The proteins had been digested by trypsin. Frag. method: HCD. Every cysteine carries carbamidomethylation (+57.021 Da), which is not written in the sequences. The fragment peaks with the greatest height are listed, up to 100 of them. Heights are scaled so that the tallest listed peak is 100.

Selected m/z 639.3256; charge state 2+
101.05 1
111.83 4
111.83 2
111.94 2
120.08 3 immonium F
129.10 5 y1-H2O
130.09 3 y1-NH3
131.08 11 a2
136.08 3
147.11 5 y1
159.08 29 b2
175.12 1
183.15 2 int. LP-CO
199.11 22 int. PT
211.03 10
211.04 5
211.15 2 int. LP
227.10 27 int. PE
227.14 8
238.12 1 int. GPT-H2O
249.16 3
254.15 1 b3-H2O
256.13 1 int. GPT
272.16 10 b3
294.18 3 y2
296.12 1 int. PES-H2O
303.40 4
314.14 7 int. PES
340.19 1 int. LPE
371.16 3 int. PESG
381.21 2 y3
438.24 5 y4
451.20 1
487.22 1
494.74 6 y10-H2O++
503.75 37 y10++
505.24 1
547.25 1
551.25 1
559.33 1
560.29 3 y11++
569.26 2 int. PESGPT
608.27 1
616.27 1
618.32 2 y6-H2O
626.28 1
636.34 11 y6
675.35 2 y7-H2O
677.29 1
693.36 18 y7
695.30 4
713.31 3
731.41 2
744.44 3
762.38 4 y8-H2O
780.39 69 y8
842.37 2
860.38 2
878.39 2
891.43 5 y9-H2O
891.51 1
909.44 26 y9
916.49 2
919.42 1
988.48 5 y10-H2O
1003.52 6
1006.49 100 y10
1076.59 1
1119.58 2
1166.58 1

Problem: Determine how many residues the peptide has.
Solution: 13 residues long.

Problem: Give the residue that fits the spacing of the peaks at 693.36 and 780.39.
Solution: Observed difference: 87.03. Matching residue: serine (S). Residue mass: 87.03.

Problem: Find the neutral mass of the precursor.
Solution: Applying (m/z − 1.00728) × 2 yields 1276.637 Da.

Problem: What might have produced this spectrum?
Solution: SALPESGPTGSFK (confidence 0.99)